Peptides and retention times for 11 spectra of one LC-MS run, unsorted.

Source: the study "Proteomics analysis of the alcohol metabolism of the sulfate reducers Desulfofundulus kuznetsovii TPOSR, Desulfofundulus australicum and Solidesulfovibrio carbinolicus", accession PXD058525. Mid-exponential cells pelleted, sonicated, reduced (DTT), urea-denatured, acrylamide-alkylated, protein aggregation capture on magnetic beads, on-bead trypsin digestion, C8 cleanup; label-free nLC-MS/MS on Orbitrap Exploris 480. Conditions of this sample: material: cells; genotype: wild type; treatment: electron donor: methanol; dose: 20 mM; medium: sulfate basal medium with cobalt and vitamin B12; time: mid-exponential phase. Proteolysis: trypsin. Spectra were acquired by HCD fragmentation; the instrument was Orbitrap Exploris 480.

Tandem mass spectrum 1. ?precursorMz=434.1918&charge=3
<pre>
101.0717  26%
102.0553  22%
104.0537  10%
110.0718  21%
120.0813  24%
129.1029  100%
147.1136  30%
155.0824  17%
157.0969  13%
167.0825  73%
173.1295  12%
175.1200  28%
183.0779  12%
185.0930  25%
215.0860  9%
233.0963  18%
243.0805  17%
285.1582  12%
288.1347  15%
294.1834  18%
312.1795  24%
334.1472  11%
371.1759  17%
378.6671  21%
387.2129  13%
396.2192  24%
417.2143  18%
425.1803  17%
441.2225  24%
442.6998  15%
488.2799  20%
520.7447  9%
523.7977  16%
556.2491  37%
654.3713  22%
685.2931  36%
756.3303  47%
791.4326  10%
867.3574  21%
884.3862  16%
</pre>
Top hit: EMGVQAEDEHR, confident, 99%
Assigned peaks:
<pre>
101.0717  26% <Imm-Q>
102.0553  22% <a(1)>
104.0537  10% <Imm-M>
110.0718  21% <Imm-H>
120.0813  24% <n/a>
129.1029  100% <int GV-CO>
147.1136  30% <n/a>
155.0824  17% <n/a>
157.0969  13% <int GV>
167.0825  73% <n/a>
173.1295  12% <n/a>
175.1200  28% <y(1)>
183.0779  12% <n/a>
185.0930  25% <n/a>
215.0860  9% <n/a>
233.0963  18% <a(2)>
243.0805  17% <b(2)-H2O>
285.1582  12% <int GVQ>
288.1347  15% <n/a>
294.1834  18% <n/a>
312.1795  24% <y(2)>
334.1472  11% <y(5)-H2O 2+>
371.1759  17% <n/a>
378.6671  21% <y(6) 2+>
387.2129  13% <n/a>
396.2192  24% <n/a>
417.2143  18% <n/a>
425.1803  17% <n/a>
441.2225  24% <y(3)>
442.6998  15% <y(7) 2+>
488.2799  20% <n/a>
520.7447  9% <y(9) 2+>
523.7977  16% <n/a>
556.2491  37% <y(4)>
654.3713  22% <n/a>
685.2931  36% <y(5)>
756.3303  47% <y(6)>
791.4326  10% <n/a>
867.3574  21% <y(7)-NH3>
884.3862  16% <y(7)>
</pre>
Retention time: 10.7 min

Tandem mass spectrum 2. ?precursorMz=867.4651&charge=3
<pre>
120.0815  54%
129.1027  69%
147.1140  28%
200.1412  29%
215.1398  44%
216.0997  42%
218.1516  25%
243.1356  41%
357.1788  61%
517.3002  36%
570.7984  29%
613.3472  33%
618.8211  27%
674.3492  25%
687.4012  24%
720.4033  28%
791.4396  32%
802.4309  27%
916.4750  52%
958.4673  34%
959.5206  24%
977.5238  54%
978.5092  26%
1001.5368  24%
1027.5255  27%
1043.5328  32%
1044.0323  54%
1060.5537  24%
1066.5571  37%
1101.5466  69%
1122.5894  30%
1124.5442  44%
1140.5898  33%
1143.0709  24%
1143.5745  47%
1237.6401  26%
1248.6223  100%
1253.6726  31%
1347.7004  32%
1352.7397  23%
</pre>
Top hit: LENLEGELKNLVFGQNDAVDAIAK, confident, 99%
Assigned peaks:
<pre>
120.0815  54% <Imm-F>
129.1027  69% <y(1)-H2O>
147.1140  28% <y(1)>
200.1412  29% <y(2)-H2O>
215.1398  44% <a(2)>
216.0997  42% <n/a>
218.1516  25% <y(2)>
243.1356  41% <b(2)>
357.1788  61% <b(3)>
517.3002  36% <y(5)>
570.7984  29% <b(10) 2+>
613.3472  33% <n/a>
618.8211  27% <b(11)-NH3 2+>
674.3492  25% <y(13) 2+>
687.4012  24% <y(7)>
720.4033  28% <n/a>
791.4396  32% <n/a>
802.4309  27% <y(8)>
916.4750  52% <y(9)>
958.4673  34% <n/a>
959.5206  24% <n/a>
977.5238  54% <n/a>
978.5092  26% <n/a>
1001.5368  24% <y(19) 2+>
1027.5255  27% <y(10)-NH3>
1043.5328  32% <n/a>
1044.0323  54% <n/a>
1060.5537  24% <n/a>
1066.5571  37% <n/a>
1101.5466  69% <y(11)>
1122.5894  30% <y(21) 2+>
1124.5442  44% <n/a>
1140.5898  33% <b(10)>
1143.0709  24% <n/a>
1143.5745  47% <n/a>
1237.6401  26% <n/a>
1248.6223  100% <y(12)>
1253.6726  31% <b(11)>
1347.7004  32% <y(13)>
1352.7397  23% <b(12)>
</pre>
Retention time: 47.0 min

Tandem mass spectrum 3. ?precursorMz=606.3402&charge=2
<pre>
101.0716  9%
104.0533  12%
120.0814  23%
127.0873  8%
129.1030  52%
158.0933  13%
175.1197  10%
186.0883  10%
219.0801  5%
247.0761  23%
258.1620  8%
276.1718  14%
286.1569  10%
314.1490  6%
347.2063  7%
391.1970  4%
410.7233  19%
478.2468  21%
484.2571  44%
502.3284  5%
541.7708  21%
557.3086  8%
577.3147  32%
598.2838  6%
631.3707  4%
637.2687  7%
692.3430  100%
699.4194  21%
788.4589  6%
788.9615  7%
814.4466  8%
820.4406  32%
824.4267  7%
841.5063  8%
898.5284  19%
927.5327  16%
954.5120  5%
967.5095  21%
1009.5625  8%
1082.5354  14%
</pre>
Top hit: NAQGPIEIELK, confident, 99%
Assigned peaks:
<pre>
101.0716  9% <Imm-Q>
104.0533  12% <n/a>
120.0814  23% <n/a>
127.0873  8% <n/a>
129.1030  52% <y(1)-H2O>
158.0933  13% <a(2)>
175.1197  10% <n/a>
186.0883  10% <b(2)>
219.0801  5% <n/a>
247.0761  23% <n/a>
258.1620  8% <n/a>
276.1718  14% <n/a>
286.1569  10% <a(3)>
314.1490  6% <b(3)>
347.2063  7% <n/a>
391.1970  4% <n/a>
410.7233  19% <n/a>
478.2468  21% <n/a>
484.2571  44% <n/a>
502.3284  5% <y(4)>
541.7708  21% <n/a>
557.3086  8% <n/a>
577.3147  32% <n/a>
598.2838  6% <n/a>
631.3707  4% <y(5)>
637.2687  7% <n/a>
692.3430  100% <b(7)-H2O>
699.4194  21% <n/a>
788.4589  6% <n/a>
788.9615  7% <n/a>
814.4466  8% <n/a>
820.4406  32% <n/a>
824.4267  7% <n/a>
841.5063  8% <y(7)>
898.5284  19% <y(8)>
927.5327  16% <n/a>
954.5120  5% <n/a>
967.5095  21% <n/a>
1009.5625  8% <y(9)-NH3>
1082.5354  14% <n/a>
</pre>
Likely also present: MDFKDVMTAR (2+), giving 175.1197 is y(1), 247.0761 is b(2), 347.2063 is y(3), 478.2468 is y(4), 577.3147 is y(5), 637.2687 is b(5), 820.4406 is y(7), 967.5095 is y(8), 1082.5354 is y(9)
Retention time: 27.0 min

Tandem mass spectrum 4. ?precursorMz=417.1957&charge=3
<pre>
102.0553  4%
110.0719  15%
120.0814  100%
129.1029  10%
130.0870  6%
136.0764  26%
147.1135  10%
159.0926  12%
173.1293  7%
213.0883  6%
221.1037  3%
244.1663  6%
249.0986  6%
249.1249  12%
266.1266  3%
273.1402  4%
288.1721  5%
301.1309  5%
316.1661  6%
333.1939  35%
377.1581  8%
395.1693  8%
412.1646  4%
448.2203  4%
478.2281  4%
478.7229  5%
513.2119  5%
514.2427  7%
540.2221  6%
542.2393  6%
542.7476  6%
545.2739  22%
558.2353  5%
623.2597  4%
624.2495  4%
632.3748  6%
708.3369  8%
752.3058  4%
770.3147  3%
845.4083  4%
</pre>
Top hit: FEQHYPDWK, confident, 99%
Assigned peaks:
<pre>
102.0553  4% <Imm-E>
110.0719  15% <Imm-H>
120.0814  100% <Imm-F>
129.1029  10% <y(1)-H2O>
130.0870  6% <y(1)-NH3>
136.0764  26% <Imm-Y>
147.1135  10% <y(1)>
159.0926  12% <Imm-W>
173.1293  7% <n/a>
213.0883  6% <int PD>
221.1037  3% <n/a>
244.1663  6% <n/a>
249.0986  6% <n/a>
249.1249  12% <a(2)>
266.1266  3% <int QH>
273.1402  4% <y(4) 2+>
288.1721  5% <n/a>
301.1309  5% <int HY>
316.1661  6% <y(2)-NH3>
333.1939  35% <y(2)>
377.1581  8% <int EQH-H2O>
395.1693  8% <int EQH>
412.1646  4% <n/a>
448.2203  4% <y(3)>
478.2281  4% <y(7)-H2O 2+>
478.7229  5% <y(7)-NH3 2+>
513.2119  5% <int HYPD>
514.2427  7% <a(4)>
540.2221  6% <n/a>
542.2393  6% <b(4)>
542.7476  6% <y(8)-H2O 2+>
545.2739  22% <y(4)>
558.2353  5% <int EQHY>
623.2597  4% <n/a>
624.2495  4% <n/a>
632.3748  6% <n/a>
708.3369  8% <y(5)>
752.3058  4% <n/a>
770.3147  3% <n/a>
845.4083  4% <y(6)>
</pre>
Retention time: 20.7 min

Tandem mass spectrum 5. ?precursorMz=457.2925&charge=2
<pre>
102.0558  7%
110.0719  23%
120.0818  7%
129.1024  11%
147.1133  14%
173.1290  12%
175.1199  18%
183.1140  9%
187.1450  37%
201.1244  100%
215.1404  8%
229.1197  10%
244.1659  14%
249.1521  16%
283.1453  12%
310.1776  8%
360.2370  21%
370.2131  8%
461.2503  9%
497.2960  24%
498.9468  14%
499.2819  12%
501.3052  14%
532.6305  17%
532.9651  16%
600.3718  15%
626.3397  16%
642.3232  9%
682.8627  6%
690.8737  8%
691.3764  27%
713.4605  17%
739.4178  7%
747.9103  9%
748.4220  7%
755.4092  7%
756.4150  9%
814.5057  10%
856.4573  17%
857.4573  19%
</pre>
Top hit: VTLVSGLPK, confident, 99%
Assigned peaks:
<pre>
102.0558  7% <n/a>
110.0719  23% <n/a>
120.0818  7% <n/a>
129.1024  11% <y(1)-H2O>
147.1133  14% <y(1)>
173.1290  12% <a(2)>
175.1199  18% <n/a>
183.1140  9% <b(2)-H2O>
187.1450  37% <n/a>
201.1244  100% <b(2)>
215.1404  8% <n/a>
229.1197  10% <n/a>
244.1659  14% <y(2)>
249.1521  16% <n/a>
283.1453  12% <n/a>
310.1776  8% <n/a>
360.2370  21% <n/a>
370.2131  8% <n/a>
461.2503  9% <n/a>
497.2960  24% <n/a>
498.9468  14% <n/a>
499.2819  12% <n/a>
501.3052  14% <y(5)>
532.6305  17% <n/a>
532.9651  16% <n/a>
600.3718  15% <y(6)>
626.3397  16% <n/a>
642.3232  9% <n/a>
682.8627  6% <n/a>
690.8737  8% <n/a>
691.3764  27% <n/a>
713.4605  17% <y(7)>
739.4178  7% <n/a>
747.9103  9% <n/a>
748.4220  7% <n/a>
755.4092  7% <n/a>
756.4150  9% <n/a>
814.5057  10% <y(8)>
856.4573  17% <n/a>
857.4573  19% <n/a>
</pre>
Retention time: 24.7 min

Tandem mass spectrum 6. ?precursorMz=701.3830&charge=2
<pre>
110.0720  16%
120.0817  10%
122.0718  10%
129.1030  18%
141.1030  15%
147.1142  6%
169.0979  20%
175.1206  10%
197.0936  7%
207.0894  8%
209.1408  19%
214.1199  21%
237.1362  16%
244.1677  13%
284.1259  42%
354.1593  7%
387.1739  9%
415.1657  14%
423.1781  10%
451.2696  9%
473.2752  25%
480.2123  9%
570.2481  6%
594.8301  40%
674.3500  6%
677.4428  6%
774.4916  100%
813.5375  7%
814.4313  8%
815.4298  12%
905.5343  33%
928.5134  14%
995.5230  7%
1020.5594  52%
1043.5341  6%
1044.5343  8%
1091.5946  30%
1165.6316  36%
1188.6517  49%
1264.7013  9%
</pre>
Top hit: VNPADMPIIYIR, confident, 99%
Assigned peaks:
<pre>
110.0720  16% <n/a>
120.0817  10% <n/a>
122.0718  10% <n/a>
129.1030  18% <n/a>
141.1030  15% <int PA-CO>
147.1142  6% <n/a>
169.0979  20% <int PA>
175.1206  10% <y(1)>
197.0936  7% <b(2)-NH3>
207.0894  8% <n/a>
209.1408  19% <n/a>
214.1199  21% <b(2)>
237.1362  16% <n/a>
244.1677  13% <n/a>
284.1259  42% <int PAD>
354.1593  7% <n/a>
387.1739  9% <n/a>
415.1657  14% <int PADM>
423.1781  10% <n/a>
451.2696  9% <y(3)>
473.2752  25% <n/a>
480.2123  9% <b(5)-NH3>
570.2481  6% <n/a>
594.8301  40% <y(10) 2+>
674.3500  6% <n/a>
677.4428  6% <y(5)>
774.4916  100% <y(6)>
813.5375  7% <n/a>
814.4313  8% <n/a>
815.4298  12% <n/a>
905.5343  33% <y(7)>
928.5134  14% <n/a>
995.5230  7% <n/a>
1020.5594  52% <y(8)>
1043.5341  6% <n/a>
1044.5343  8% <n/a>
1091.5946  30% <y(9)>
1165.6316  36% <n/a>
1188.6517  49% <y(10)>
1264.7013  9% <n/a>
</pre>
Retention time: 35.7 min

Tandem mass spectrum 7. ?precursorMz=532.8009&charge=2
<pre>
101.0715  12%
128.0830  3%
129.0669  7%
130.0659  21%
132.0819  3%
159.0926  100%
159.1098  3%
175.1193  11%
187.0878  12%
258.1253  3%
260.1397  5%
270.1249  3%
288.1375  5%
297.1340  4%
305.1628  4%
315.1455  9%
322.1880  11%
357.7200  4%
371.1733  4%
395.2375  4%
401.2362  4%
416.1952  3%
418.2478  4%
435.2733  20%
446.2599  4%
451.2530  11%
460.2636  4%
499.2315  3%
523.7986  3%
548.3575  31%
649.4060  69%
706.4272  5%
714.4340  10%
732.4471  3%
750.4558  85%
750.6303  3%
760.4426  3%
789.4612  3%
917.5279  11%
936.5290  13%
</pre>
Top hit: GAWTTIIFR, confident, 99%
Assigned peaks:
<pre>
101.0715  12% <a(2)>
128.0830  3% <n/a>
129.0669  7% <b(2)>
130.0659  21% <n/a>
132.0819  3% <n/a>
159.0926  100% <Imm-W>
159.1098  3% <n/a>
175.1193  11% <y(1)>
187.0878  12% <n/a>
258.1253  3% <int AW>
260.1397  5% <int WT-CO>
270.1249  3% <int WT-H2O>
288.1375  5% <int WT>
297.1340  4% <b(3)-H2O>
305.1628  4% <y(2)-NH3>
315.1455  9% <b(3)>
322.1880  11% <y(2)>
357.7200  4% <n/a>
371.1733  4% <n/a>
395.2375  4% <n/a>
401.2362  4% <n/a>
416.1952  3% <b(4)>
418.2478  4% <y(3)-NH3>
435.2733  20% <y(3)>
446.2599  4% <n/a>
451.2530  11% <n/a>
460.2636  4% <y(7)-NH3 2+>
499.2315  3% <b(5)-H2O>
523.7986  3% <precursor-H2O 2+>
548.3575  31% <y(4)>
649.4060  69% <y(5)>
706.4272  5% <n/a>
714.4340  10% <n/a>
732.4471  3% <y(6)-H2O>
750.4558  85% <y(6)>
750.6303  3% <n/a>
760.4426  3% <n/a>
789.4612  3% <n/a>
917.5279  11% <n/a>
936.5290  13% <y(7)>
</pre>
Retention time: 37.7 min

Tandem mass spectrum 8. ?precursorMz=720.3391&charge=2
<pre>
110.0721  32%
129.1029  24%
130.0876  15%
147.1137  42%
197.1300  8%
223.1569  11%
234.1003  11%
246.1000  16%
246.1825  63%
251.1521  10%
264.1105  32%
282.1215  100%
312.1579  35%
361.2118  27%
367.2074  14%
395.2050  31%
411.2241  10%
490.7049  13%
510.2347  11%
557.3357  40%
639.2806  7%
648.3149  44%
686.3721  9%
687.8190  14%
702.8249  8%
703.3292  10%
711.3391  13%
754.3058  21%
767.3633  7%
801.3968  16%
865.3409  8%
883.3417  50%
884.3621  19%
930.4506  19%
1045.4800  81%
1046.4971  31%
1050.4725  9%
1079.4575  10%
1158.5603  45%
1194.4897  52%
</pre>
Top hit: GSHIDEDEPVDVK, confident, 99%
Assigned peaks:
<pre>
110.0721  32% <Imm-H>
129.1029  24% <y(1)-H2O>
130.0876  15% <y(1)-NH3>
147.1137  42% <y(1)>
197.1300  8% <int PV>
223.1569  11% <int HI-CO>
234.1003  11% <n/a>
246.1000  16% <n/a>
246.1825  63% <y(2)>
251.1521  10% <int HI>
264.1105  32% <b(3)-H2O>
282.1215  100% <b(3)>
312.1579  35% <int PVD>
361.2118  27% <y(3)>
367.2074  14% <n/a>
395.2050  31% <b(4)>
411.2241  10% <int PVDV>
490.7049  13% <b(9) 2+>
510.2347  11% <b(5)>
557.3357  40% <y(5)>
639.2806  7% <b(6)>
648.3149  44% <y(11) 2+>
686.3721  9% <y(6)>
687.8190  14% <n/a>
702.8249  8% <n/a>
703.3292  10% <n/a>
711.3391  13% <precursor-H2O 2+>
754.3058  21% <b(7)>
767.3633  7% <n/a>
801.3968  16% <y(7)>
865.3409  8% <b(8)-H2O>
883.3417  50% <b(8)>
884.3621  19% <n/a>
930.4506  19% <y(8)>
1045.4800  81% <y(9)>
1046.4971  31% <n/a>
1050.4725  9% <n/a>
1079.4575  10% <b(10)>
1158.5603  45% <y(10)>
1194.4897  52% <b(11)>
</pre>
Retention time: 14.6 min

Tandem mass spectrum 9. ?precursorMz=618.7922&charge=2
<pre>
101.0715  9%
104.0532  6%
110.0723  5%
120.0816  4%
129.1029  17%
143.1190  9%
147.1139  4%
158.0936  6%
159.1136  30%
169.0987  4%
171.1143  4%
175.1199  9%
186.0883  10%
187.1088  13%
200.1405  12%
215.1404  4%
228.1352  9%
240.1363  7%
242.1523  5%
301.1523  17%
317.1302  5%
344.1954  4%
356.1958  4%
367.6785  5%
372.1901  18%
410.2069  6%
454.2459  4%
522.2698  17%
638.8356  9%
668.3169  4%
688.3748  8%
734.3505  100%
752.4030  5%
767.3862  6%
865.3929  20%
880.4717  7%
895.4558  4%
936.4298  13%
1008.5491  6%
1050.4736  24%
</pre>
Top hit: SVNAMPDFAER, confident, 99%
Assigned peaks:
<pre>
101.0715  9% <n/a>
104.0532  6% <Imm-M>
110.0723  5% <n/a>
120.0816  4% <Imm-F>
129.1029  17% <n/a>
143.1190  9% <n/a>
147.1139  4% <n/a>
158.0936  6% <y(1)-NH3>
159.1136  30% <a(2)>
169.0987  4% <b(2)-H2O>
171.1143  4% <n/a>
175.1199  9% <y(1)>
186.0883  10% <int NA>
187.1088  13% <b(2)>
200.1405  12% <n/a>
215.1404  4% <n/a>
228.1352  9% <n/a>
240.1363  7% <n/a>
242.1523  5% <n/a>
301.1523  17% <b(3)>
317.1302  5% <int NAM>
344.1954  4% <a(4)>
356.1958  4% <n/a>
367.6785  5% <y(6) 2+>
372.1901  18% <b(4)>
410.2069  6% <n/a>
454.2459  4% <n/a>
522.2698  17% <y(4)>
638.8356  9% <n/a>
668.3169  4% <n/a>
688.3748  8% <n/a>
734.3505  100% <y(6)>
752.4030  5% <n/a>
767.3862  6% <n/a>
865.3929  20% <y(7)>
880.4717  7% <n/a>
895.4558  4% <n/a>
936.4298  13% <y(8)>
1008.5491  6% <n/a>
1050.4736  24% <y(9)>
</pre>
Retention time: 25.7 min

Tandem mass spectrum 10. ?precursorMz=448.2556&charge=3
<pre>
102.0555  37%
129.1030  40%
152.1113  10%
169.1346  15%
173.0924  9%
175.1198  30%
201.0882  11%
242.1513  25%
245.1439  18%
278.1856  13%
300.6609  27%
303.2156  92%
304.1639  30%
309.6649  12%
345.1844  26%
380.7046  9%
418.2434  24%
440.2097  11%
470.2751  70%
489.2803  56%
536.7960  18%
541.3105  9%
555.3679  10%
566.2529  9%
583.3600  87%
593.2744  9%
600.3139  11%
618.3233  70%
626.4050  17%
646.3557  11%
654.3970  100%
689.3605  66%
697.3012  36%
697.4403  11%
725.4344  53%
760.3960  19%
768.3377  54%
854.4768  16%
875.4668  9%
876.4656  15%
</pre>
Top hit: LRAELAAEADKR, confident, 99%
Assigned peaks:
<pre>
102.0555  37% <Imm-E>
129.1030  40% <n/a>
152.1113  10% <y(2) 2+>
169.1346  15% <n/a>
173.0924  9% <int AE-CO>
175.1198  30% <y(1)>
201.0882  11% <int AE>
242.1513  25% <n/a>
245.1439  18% <y(4) 2+>
278.1856  13% <n/a>
300.6609  27% <y(5)-H2O 2+>
303.2156  92% <y(2)>
304.1639  30% <n/a>
309.6649  12% <y(5) 2+>
345.1844  26% <y(6) 2+>
380.7046  9% <y(7) 2+>
418.2434  24% <y(3)>
440.2097  11% <n/a>
470.2751  70% <b(4)>
489.2803  56% <y(4)>
536.7960  18% <n/a>
541.3105  9% <n/a>
555.3679  10% <a(5)>
566.2529  9% <n/a>
583.3600  87% <b(5)>
593.2744  9% <n/a>
600.3139  11% <y(5)-H2O>
618.3233  70% <y(5)>
626.4050  17% <a(6)>
646.3557  11% <n/a>
654.3970  100% <b(6)>
689.3605  66% <y(6)>
697.3012  36% <n/a>
697.4403  11% <a(7)>
725.4344  53% <b(7)>
760.3960  19% <y(7)>
768.3377  54% <n/a>
854.4768  16% <b(8)>
875.4668  9% <n/a>
876.4656  15% <n/a>
</pre>
Retention time: 12.8 min

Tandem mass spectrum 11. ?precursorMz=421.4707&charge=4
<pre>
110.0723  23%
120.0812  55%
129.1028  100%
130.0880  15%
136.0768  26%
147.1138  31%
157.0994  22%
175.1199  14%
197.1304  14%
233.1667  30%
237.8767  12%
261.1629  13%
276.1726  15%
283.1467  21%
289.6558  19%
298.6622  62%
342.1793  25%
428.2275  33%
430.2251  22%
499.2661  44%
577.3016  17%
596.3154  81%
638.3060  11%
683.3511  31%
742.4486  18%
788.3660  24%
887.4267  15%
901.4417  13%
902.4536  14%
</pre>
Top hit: IFYKYEGVSPAGSHK, confident, 99%
Assigned peaks:
<pre>
110.0723  23% <Imm-H>
120.0812  55% <Imm-F>
129.1028  100% <y(1)-H2O>
130.0880  15% <y(1)-NH3>
136.0768  26% <Imm-Y>
147.1138  31% <y(1)>
157.0994  22% <int GV>
175.1199  14% <n/a>
197.1304  14% <n/a>
233.1667  30% <a(2)>
237.8767  12% <n/a>
261.1629  13% <b(2)>
276.1726  15% <n/a>
283.1467  21% <n/a>
289.6558  19% <y(6)-H2O 2+>
298.6622  62% <y(6) 2+>
342.1793  25% <y(7) 2+>
428.2275  33% <y(4)>
430.2251  22% <n/a>
499.2661  44% <y(5)>
577.3016  17% <n/a>
596.3154  81% <y(6)>
638.3060  11% <n/a>
683.3511  31% <y(7)>
742.4486  18% <n/a>
788.3660  24% <n/a>
887.4267  15% <n/a>
901.4417  13% <b(7)>
902.4536  14% <n/a>
</pre>
Retention time: 18.0 min